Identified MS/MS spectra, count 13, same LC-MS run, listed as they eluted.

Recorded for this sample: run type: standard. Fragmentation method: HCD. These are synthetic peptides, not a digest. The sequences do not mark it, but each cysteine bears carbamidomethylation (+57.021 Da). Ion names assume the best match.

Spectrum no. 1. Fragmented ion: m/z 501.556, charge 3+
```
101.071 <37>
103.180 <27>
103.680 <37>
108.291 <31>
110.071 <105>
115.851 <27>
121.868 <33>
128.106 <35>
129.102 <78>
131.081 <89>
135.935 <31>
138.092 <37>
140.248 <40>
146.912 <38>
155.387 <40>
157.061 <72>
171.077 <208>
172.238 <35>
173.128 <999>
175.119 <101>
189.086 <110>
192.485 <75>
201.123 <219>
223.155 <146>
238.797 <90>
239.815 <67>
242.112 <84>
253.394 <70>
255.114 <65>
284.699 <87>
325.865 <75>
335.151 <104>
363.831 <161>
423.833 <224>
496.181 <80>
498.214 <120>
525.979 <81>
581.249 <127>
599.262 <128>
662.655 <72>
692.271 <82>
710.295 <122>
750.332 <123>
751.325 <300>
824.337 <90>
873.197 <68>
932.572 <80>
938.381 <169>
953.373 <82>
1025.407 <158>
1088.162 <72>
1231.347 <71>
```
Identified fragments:
mz,ion
171.08,int TS-H2O
173.13,a2
175.12,y1
189.09,int TS
201.12,b2
335.15,y2
498.21,y3
581.25,y4-H2O
599.26,y4
710.30,y5-H2O
824.34,y6-H2O
938.38,y7-H2O
1025.41,y8-H2O
Likeliest peptide: TVTSASNNETYCR
Match confidence: highly likely, 90%
Share of listed intensity explained: 47%
Observed mass: 1501.646 Da

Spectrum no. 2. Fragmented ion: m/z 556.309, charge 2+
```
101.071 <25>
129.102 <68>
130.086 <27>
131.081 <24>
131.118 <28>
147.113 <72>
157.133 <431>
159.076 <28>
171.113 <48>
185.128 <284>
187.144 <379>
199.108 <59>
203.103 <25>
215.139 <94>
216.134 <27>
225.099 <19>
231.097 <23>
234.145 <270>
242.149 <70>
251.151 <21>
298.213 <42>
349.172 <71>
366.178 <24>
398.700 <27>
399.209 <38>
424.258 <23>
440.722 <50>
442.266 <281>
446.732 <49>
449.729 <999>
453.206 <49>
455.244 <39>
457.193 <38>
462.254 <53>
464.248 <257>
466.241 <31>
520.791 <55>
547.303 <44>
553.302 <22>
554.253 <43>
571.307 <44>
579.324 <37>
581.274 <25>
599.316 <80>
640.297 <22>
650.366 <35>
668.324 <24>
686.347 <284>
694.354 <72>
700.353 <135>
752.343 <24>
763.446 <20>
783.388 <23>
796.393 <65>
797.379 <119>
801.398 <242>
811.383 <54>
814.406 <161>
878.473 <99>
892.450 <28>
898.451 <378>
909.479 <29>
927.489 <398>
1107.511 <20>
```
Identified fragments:
mz,ion
101.07,imm. Q
129.10,y1-H2O
130.09,y1-NH3
147.11,y1
157.13,a2
185.13,b2
216.13,y2-H2O
225.10,int SH
234.15,y2
242.15,int LQ
251.15,int HI
298.21,b3
349.17,y3
366.18,int HID
398.70,y7-H2O++
442.27,int ILQS
453.21,int SHID
455.24,y8-H2O++
462.25,y4
464.25,y8++
466.24,int LQSH
520.79,y9++
547.30,precursor-H2O++
599.32,y5
650.37,b6
686.35,y6
763.45,b7
796.39,y7-H2O
797.38,y7-NH3
814.41,y7
878.47,b8
909.48,y8-H2O
927.49,y8
Likeliest peptide: AILQSHIDSK
Match confidence: almost certain, 99%
Share of listed intensity explained: 54%
Observed mass: 1110.603 Da

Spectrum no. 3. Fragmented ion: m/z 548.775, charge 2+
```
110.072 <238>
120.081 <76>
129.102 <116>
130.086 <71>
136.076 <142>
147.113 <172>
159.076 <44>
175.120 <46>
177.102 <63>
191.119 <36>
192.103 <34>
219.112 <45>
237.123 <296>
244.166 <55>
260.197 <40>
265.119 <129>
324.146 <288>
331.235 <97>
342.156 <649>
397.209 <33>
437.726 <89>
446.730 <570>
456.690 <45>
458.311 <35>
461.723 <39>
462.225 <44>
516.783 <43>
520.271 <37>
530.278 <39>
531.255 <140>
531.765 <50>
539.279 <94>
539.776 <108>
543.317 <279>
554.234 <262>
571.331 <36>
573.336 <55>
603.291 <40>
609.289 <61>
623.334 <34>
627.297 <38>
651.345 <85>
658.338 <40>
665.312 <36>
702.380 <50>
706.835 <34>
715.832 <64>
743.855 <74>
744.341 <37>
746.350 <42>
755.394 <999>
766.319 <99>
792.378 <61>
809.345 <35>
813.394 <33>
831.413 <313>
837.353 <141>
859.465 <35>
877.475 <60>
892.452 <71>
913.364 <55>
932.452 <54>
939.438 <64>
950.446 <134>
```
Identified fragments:
mz,ion
110.07,imm. H
120.08,imm. F
129.10,y1-H2O
130.09,y1-NH3
147.11,y1
177.10,a2
260.20,y2
324.15,b3-H2O
331.24,y3
342.16,b3
397.21,int PDAL
437.73,y8-H2O++
446.73,y8++
520.27,y9++
539.78,precursor-H2O++
543.32,y5
554.23,b5
609.29,int PDPDAL
658.34,y6
755.39,y7
766.32,b7
837.35,b8
892.45,y8
950.45,b9
Likeliest peptide: GFHPDPDALK
Match confidence: almost certain, 99%
Share of listed intensity explained: 64%
Observed mass: 1095.535 Da

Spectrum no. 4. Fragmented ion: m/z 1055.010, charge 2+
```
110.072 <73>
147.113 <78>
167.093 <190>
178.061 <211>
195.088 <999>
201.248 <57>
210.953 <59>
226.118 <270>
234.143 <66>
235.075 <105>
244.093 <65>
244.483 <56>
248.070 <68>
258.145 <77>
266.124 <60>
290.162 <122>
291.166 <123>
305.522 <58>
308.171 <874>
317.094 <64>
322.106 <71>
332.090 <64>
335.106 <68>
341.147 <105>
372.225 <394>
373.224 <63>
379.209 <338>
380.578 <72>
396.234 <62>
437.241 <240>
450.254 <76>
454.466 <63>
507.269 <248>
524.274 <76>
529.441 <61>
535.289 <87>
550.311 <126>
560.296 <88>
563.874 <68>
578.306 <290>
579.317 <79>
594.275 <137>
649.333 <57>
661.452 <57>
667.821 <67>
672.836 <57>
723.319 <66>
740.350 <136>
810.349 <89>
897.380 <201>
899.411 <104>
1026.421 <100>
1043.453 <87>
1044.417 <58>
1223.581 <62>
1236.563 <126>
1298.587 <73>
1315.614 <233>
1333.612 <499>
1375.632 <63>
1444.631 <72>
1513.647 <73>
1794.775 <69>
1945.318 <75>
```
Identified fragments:
mz,ion
110.07,imm. H
147.11,y1
167.09,a2
195.09,b2
234.14,y2
290.16,b3-H2O
291.17,y3
308.17,b3
379.21,b4
437.24,int PPLE
507.27,b5
524.27,int PPLES
550.31,a6
560.30,b6-H2O
578.31,b6
594.28,y6
723.32,y7
810.35,y8
897.38,y9
1026.42,y10
1236.56,y12
1315.61,y13-H2O
1333.61,y13
Likeliest peptide: GHLAQAPTPPLESSESSEGSK
Match confidence: almost certain, 99%
Share of listed intensity explained: 60%
Observed mass: 2108.005 Da

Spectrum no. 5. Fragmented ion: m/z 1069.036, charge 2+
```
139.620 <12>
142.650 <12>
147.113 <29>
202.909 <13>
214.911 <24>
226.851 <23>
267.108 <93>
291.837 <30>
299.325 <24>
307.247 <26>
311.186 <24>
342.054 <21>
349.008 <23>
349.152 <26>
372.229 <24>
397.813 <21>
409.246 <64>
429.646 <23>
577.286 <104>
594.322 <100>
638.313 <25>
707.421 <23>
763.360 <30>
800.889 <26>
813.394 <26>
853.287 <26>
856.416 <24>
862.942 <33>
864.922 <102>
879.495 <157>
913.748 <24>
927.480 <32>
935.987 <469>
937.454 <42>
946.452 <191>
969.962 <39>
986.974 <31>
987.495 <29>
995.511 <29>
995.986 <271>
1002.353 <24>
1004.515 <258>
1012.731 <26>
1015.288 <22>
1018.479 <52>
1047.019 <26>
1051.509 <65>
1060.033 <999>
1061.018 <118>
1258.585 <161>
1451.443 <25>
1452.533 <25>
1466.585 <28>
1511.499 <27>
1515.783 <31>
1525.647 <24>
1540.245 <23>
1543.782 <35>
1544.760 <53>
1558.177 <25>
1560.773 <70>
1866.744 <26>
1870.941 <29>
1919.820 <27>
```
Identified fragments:
mz,ion
147.11,y1
267.11,b2
311.19,int PGR
349.15,int GQY
409.25,y3
577.29,b5
594.32,y5
800.89,b16++
856.42,b17-NH3++
864.92,b17++
879.50,y8
927.48,y18-NH3++
935.99,y18++
937.45,b18-H2O++
946.45,b18++
986.97,b19-H2O++
995.51,y19-H2O++
995.99,b19++
1004.52,y19++
1060.03,precursor-H2O++
1258.59,b12
1543.78,y15-NH3
1560.77,y15
Likeliest peptide: EHPGRPPSSPTDATIGQYVK
Match confidence: almost certain, 99%
Share of listed intensity explained: 73%
Observed mass: 2136.057 Da

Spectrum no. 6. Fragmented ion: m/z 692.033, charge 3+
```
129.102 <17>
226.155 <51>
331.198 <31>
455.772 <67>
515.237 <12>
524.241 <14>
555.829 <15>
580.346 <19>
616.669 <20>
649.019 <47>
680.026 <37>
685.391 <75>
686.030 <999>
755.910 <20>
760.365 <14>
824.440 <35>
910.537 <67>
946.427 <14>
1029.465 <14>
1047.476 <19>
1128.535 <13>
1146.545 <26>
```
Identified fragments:
mz,ion
129.10,y1-H2O
226.16,int PK
331.20,y3
455.77,y9++
524.24,b10-H2O++
555.83,y11++
580.35,int PKPGVT
616.67,y18+++
649.02,y19+++
685.39,y7
686.03,precursor-H2O+++
755.91,y15++
760.37,b7-H2O
824.44,y16++
910.54,y9
946.43,b9-H2O
1047.48,b10-H2O
1146.55,b11-H2O
Likeliest peptide: EPSLHDVGETVPKPGVTPSK
Match confidence: highly likely, 90%
Share of listed intensity explained: 95%
Observed mass: 2073.077 Da

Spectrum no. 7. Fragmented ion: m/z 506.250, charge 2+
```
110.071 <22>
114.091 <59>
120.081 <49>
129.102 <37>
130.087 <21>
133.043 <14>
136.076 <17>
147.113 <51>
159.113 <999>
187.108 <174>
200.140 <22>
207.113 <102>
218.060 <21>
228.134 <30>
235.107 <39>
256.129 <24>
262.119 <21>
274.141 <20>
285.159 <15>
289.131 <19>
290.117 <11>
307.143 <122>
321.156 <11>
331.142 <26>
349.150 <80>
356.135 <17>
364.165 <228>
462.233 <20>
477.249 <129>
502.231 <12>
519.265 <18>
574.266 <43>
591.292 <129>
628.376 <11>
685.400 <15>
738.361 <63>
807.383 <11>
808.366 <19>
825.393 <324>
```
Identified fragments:
mz,ion
120.08,imm. F
129.10,y1-H2O
130.09,y1-NH3
133.04,imm. C(cam)
147.11,y1
159.11,a2
187.11,b2
200.14,int NL-CO
207.11,int SF-CO
218.06,int GC
228.13,int NL
235.11,int SF
256.13,b3-H2O
262.12,int FN
274.14,b3
289.13,y2-H2O
290.12,y2-NH3
307.14,y2
331.14,int LGC
349.15,int SFN
364.17,y3
462.23,int SFNL
477.25,y4
574.27,y5-NH3
591.29,y5
738.36,y6
807.38,y7-H2O
808.37,y7-NH3
825.39,y7
Likeliest peptide: SVSFNLGCK
Match confidence: almost certain, 99%
Share of listed intensity explained: 94%
Observed mass: 1010.485 Da

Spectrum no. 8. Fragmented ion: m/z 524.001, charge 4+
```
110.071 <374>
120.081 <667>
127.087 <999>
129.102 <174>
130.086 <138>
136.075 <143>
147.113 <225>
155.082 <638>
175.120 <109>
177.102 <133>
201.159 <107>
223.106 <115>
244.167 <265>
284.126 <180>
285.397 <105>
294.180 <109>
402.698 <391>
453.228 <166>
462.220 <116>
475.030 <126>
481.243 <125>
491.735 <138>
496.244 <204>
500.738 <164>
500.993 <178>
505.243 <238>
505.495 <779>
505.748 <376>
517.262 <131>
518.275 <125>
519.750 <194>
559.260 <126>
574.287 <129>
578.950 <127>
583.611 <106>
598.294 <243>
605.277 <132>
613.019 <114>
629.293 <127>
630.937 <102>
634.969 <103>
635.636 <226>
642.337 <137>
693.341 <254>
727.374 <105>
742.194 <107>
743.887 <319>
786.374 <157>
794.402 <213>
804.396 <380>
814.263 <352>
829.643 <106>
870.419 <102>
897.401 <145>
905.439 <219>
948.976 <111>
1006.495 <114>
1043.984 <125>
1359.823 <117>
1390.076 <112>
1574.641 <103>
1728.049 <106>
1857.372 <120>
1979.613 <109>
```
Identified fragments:
mz,ion
110.07,imm. H
120.08,imm. F
127.09,a2
129.10,y1-H2O
130.09,y1-NH3
147.11,y1
155.08,b2
244.17,y2
284.13,b3
402.70,y8-H2O++
453.23,y9-H2O++
462.22,y9++
481.24,int THLE
517.26,y5
519.75,precursor-NH3++++
574.29,y6
693.34,y13-H2O++
794.40,y15-H2O++
804.40,y8-H2O
905.44,y17++
1006.50,y10-H2O
Likeliest peptide: GPEGFTTHLETTFTGDGTPK
Match confidence: highly likely, 90%
Share of listed intensity explained: 47%
Observed mass: 2091.975 Da

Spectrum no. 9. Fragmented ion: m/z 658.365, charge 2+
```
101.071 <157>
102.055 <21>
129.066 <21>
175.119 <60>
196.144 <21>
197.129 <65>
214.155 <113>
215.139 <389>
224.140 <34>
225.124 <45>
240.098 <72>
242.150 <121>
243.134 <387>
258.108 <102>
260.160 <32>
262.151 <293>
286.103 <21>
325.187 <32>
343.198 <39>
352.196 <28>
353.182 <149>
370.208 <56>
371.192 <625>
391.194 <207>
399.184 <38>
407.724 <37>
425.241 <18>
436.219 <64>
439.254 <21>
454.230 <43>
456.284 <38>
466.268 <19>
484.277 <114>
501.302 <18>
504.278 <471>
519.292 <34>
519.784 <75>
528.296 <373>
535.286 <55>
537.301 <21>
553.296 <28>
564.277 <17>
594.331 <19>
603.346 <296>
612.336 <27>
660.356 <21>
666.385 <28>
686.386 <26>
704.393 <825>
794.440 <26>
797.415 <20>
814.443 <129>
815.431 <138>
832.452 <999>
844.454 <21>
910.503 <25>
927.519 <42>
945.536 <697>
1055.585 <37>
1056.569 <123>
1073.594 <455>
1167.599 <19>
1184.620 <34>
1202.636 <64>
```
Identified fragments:
mz,ion
101.07,imm. Q
102.06,imm. E
175.12,y1
214.16,int QL-CO
215.14,a2
225.12,b2-H2O
240.10,int EQ-H2O
242.15,int QL
243.13,b2
258.11,int EQ
262.15,y2
343.20,a3
353.18,b3-H2O
370.21,int QLQ
371.19,b3
391.19,y3
407.72,y7-H2O++
456.28,a4
466.27,b4-H2O
484.28,b4
504.28,y4
528.30,y9-H2O++
537.30,y9++
603.35,y5
612.34,b5
686.39,y6-H2O
704.39,y6
794.44,b7-H2O
814.44,y7-H2O
815.43,y7-NH3
832.45,y7
927.52,y8-H2O
945.54,y8
1055.59,y9-H2O
1056.57,y9-NH3
1073.59,y9
1184.62,y10-H2O
1202.64,y10
Likeliest peptide: LEQLQTVLESR
Match confidence: almost certain, 99%
Share of listed intensity explained: 91%
Observed mass: 1314.715 Da

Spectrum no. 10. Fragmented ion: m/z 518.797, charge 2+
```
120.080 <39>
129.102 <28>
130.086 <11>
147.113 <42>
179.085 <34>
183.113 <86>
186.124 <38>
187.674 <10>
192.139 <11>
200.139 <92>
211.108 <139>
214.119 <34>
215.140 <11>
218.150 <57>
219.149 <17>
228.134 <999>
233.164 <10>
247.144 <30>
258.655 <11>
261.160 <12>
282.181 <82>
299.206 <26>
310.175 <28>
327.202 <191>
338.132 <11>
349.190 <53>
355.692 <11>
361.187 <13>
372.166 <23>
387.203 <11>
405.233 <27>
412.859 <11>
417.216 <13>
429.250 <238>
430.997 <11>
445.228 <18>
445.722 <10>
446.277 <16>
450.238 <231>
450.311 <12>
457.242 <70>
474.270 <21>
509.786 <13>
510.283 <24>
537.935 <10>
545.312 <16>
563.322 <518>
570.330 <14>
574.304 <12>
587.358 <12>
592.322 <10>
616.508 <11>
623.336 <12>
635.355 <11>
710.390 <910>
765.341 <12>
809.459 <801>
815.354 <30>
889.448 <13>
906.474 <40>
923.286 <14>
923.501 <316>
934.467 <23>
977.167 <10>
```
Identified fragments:
mz,ion
120.08,imm. F
129.10,y1-H2O
130.09,y1-NH3
147.11,y1
186.12,int NV-CO
200.14,a2
211.11,b2-NH3
214.12,int NV
215.14,int IT
218.15,y2
219.15,int VF-CO
228.13,b2
233.16,int FI-CO
247.14,int VF
261.16,int FI
299.21,a3
310.18,b3-NH3
327.20,b3
349.19,y3
361.19,int NVF
405.23,y7++
417.22,int ITMA
446.28,a4
450.24,y4
457.24,b4-NH3
474.27,b4
509.79,precursor-H2O++
510.28,precursor-NH3++
545.31,y5-H2O
563.32,y5
570.33,b5-NH3
587.36,b5
710.39,y6
809.46,y7
906.47,y8-NH3
923.50,y8
Likeliest peptide: LNVFITMAK
Match confidence: almost certain, 99%
Share of listed intensity explained: 87%
Observed mass: 1035.579 Da

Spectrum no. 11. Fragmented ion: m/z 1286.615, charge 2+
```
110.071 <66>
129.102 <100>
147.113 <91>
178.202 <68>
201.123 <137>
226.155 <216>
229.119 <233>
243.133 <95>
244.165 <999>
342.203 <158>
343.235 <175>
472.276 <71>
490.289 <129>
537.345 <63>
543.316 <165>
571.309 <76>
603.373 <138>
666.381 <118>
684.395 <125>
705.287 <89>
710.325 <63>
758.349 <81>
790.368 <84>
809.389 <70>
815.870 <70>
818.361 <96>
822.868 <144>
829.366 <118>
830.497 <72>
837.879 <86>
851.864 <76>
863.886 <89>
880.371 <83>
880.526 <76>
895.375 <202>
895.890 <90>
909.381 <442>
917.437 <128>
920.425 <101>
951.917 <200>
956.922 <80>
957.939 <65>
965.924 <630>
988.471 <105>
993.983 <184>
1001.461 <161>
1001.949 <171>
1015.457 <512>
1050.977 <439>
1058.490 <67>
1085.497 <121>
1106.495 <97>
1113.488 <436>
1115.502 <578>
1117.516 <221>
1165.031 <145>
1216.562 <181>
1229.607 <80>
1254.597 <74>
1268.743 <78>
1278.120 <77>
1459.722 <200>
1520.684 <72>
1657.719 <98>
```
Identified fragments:
mz,ion
110.07,imm. H
129.10,y1-H2O
147.11,y1
201.12,a2
226.16,y2-H2O
229.12,b2
243.13,int LE
244.17,y2
342.20,b3
343.24,y3
472.28,y4
543.32,y5
790.37,b7
818.36,int PFYHCL
829.37,b14++
909.38,b15++
956.92,b16-H2O++
965.92,b16++
993.98,y17++
1015.46,b17++
1050.98,b18++
1106.50,b19-H2O++
1113.49,b10
1115.50,b19++
1165.03,b20++
1278.12,precursor-NH3++
1459.72,y12
1520.68,b13
1657.72,b14
Likeliest peptide: DLLEDGFGEHPFYHCLVAEVPK
Match confidence: almost certain, 99%
Share of listed intensity explained: 64%
Observed mass: 2571.215 Da

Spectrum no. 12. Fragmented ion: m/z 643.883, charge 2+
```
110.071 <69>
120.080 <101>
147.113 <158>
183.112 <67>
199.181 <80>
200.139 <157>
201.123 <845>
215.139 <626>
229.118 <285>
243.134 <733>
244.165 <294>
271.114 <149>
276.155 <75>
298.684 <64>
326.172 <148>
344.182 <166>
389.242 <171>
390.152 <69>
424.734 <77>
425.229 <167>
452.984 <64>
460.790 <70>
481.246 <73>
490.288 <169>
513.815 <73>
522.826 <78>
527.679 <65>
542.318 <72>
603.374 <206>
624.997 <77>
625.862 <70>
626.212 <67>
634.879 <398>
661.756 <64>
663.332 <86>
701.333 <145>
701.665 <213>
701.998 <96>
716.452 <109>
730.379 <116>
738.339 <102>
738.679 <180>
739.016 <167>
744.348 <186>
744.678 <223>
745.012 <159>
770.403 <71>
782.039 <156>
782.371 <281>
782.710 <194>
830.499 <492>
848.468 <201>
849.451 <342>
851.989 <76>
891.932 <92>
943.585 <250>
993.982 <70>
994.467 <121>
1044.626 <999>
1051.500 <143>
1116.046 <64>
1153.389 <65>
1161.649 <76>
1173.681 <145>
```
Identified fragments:
mz,ion
147.11,y1
215.14,a2
243.13,b2
276.16,y2
326.17,b3-H2O
344.18,b3
389.24,y3
490.29,y4
513.82,y9-H2O++
603.37,y5
634.88,precursor-H2O++
716.45,y6
830.50,y7
943.59,y8
1044.63,y9
1173.68,y10
Likeliest peptide: LETINILTLEK
Match confidence: almost certain, 99%
Share of listed intensity explained: 42%
Observed mass: 1285.751 Da

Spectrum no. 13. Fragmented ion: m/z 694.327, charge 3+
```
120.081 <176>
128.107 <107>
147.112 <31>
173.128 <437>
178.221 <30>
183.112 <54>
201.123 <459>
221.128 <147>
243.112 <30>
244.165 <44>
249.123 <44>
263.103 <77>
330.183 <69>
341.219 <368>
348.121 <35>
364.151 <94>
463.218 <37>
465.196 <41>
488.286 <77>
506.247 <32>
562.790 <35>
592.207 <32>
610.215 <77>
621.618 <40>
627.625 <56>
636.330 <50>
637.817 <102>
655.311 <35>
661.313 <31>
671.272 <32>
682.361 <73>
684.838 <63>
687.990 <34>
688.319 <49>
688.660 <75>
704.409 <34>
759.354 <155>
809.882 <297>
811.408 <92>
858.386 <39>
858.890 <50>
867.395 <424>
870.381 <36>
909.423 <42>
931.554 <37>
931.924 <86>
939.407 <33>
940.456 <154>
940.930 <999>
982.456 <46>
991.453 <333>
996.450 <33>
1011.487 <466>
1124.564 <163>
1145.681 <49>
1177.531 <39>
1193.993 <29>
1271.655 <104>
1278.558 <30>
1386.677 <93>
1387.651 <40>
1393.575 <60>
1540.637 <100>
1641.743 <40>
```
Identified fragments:
mz,ion
120.08,imm. F
147.11,y1
173.13,a2
183.11,b2-H2O
201.12,b2
221.13,int TF-CO
244.17,y2
249.12,int TF
263.10,int FD
330.18,b3-H2O
341.22,y3
348.12,int DTM
364.15,int TFD
463.22,b4
465.20,int TFDT
488.29,y4
506.25,y9++
562.79,y10++
627.63,y16+++
636.33,y11++
682.36,y6
684.84,y12-H2O++
688.32,precursor-H2O+++
688.66,precursor-H2O+++ isotope
759.35,y13++
809.88,y14++
811.41,y7
858.39,y15-H2O++
858.89,y15-H2O++ isotope
867.40,y15++
931.92,y16-H2O++
940.46,y8
940.93,y16++
982.46,y17-H2O++
991.45,y17++
1011.49,y9
1124.56,y10
1386.68,y12
Likeliest peptide: VTFDTMDFIAEEGHFPPK
Match confidence: almost certain, 99%
Share of listed intensity explained: 83%
Observed mass: 2079.959 Da